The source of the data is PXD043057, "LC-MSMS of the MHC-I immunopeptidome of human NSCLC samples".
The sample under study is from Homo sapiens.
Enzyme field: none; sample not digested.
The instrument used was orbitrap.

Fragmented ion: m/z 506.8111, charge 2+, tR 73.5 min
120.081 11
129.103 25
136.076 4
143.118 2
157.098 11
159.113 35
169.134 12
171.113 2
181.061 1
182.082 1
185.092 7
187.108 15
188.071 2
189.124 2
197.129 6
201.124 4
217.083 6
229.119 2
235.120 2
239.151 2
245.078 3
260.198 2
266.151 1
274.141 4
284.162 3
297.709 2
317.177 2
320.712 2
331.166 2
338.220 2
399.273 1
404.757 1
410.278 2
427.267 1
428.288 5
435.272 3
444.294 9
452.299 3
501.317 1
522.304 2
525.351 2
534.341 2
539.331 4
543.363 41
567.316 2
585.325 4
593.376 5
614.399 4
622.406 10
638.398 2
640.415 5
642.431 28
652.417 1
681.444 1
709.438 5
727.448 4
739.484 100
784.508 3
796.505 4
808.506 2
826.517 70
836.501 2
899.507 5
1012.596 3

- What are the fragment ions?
  189.124 -> y2+ +AV, 444.294 -> y4+ +RV, 543.363 -> y5+ +V, 642.431 -> y6+ +V, 739.484 -> y7+ +P, 826.517 -> y8+ +S, 187.108 -> b2+ +SV, 274.141 -> b3+ +S, 171.113 -> y2-H2O+, 427.267 -> y4-NH3+, 808.506 -> y8-H2O+, 404.757 -> y8-H2O++, 159.113 -> a2+, 157.098 -> internal SP-CO, 169.134 -> internal PV-CO, 185.092 -> internal SP, 197.129 -> internal PV, 266.151 -> internal VSP-H2O, 284.162 -> internal VSP, 452.299 -> internal PVVR, 622.406 -> internal PVVRVA

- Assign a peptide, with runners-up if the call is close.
  SVSPVVRVAV, 99%

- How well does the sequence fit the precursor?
  Theory gives m/z 506.8111; the error is then 0.0 ppm.

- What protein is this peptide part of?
  Elongation factor 2 (EEF2, P13639), residues 500 to 509.

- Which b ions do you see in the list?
  b2 and b3.

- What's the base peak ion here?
  m/z: 739.484 | Ion: y7+ | Description: the last 7 residues (PVVRVAV), charge 1+